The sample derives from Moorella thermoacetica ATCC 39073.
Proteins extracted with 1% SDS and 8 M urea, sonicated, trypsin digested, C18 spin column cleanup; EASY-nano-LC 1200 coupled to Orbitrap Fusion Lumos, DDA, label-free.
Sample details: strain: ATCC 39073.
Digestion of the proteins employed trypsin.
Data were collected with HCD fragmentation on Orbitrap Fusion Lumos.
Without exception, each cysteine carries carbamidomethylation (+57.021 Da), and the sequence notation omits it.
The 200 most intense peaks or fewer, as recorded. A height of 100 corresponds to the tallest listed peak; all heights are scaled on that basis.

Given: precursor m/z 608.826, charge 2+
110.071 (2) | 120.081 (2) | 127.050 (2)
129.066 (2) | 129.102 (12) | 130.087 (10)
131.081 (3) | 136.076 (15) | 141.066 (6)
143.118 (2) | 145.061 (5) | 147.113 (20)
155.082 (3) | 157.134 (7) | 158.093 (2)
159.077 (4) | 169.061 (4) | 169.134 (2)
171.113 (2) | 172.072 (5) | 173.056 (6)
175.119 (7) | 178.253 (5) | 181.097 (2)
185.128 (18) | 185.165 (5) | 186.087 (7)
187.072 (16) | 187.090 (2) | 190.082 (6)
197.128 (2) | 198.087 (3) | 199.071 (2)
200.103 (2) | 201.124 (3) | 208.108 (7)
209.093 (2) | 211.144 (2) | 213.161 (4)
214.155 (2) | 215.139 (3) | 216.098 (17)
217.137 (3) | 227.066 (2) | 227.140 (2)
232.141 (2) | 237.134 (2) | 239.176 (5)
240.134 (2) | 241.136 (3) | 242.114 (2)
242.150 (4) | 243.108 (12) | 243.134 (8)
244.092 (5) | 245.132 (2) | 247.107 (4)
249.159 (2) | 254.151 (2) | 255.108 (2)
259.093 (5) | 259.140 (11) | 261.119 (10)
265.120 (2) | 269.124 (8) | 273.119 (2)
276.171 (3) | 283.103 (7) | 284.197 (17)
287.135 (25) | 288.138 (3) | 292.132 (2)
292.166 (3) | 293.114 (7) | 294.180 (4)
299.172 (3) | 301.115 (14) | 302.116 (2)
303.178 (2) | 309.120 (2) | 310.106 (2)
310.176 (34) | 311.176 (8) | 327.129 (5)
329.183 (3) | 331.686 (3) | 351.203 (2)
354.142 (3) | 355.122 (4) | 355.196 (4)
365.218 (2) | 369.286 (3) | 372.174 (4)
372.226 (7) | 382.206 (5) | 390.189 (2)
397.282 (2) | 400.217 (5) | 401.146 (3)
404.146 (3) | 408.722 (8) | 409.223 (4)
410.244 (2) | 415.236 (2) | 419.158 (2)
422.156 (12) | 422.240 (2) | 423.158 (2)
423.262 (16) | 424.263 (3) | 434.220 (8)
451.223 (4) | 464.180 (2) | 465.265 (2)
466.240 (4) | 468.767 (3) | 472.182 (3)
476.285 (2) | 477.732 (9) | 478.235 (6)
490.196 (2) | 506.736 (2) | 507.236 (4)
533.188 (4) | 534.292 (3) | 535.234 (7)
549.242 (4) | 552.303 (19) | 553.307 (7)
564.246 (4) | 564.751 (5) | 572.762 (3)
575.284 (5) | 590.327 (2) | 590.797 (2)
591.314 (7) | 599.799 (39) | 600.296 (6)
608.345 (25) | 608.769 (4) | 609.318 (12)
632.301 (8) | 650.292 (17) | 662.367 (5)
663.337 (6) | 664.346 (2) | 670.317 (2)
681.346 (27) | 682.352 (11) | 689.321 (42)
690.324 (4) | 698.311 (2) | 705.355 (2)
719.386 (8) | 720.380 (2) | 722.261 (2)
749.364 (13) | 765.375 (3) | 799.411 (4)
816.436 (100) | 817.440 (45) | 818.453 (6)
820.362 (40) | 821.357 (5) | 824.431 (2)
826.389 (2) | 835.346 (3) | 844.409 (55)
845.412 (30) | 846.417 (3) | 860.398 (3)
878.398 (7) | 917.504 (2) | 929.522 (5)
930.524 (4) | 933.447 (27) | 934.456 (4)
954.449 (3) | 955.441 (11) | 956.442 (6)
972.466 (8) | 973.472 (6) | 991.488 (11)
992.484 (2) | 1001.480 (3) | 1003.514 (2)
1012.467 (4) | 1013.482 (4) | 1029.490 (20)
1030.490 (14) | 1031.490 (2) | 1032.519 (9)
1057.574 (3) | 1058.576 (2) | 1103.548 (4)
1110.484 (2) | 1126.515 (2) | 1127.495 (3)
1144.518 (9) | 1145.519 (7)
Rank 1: IAVLMGGPSSER, probability 90%; else SAGALPGPVAYGR selected as M+1, probability 5%
More than one sequence is compatible with the scan.
Modified residues: none; Molecular formula: C51H89N15O17S; Cleavages seen: 8 of 11; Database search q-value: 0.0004; Residues the ladder does not order: P8-E11
What each peak is (first sequence): y1 = 175.119, y5 = 575.284, y6 = 632.301, y7 = 689.321, y8 = 820.362, y9 = 933.447, y10 = 1032.519, y11 = 1103.548, b2 = 185.128, b3 = 284.197, b4 = 397.282, y1-NH3 = 158.093, y2-NH3 = 287.135, a2 = 157.134, a4 = 369.286, int GPS = 242.114, int AVLM = 415.236, y2-NH3 isotope = 288.138, y7 isotope = 690.324, y9 isotope = 934.456
Probable co-eluting peptide: QPLEVTDMAGR, 2+, precursor 608.80. Ions: y2 = 232.141, y3 = 303.178, y4 = 434.220, y5 = 549.242, y6 = 650.292, y7 = 749.364, y8 = 878.398, y9 = 991.488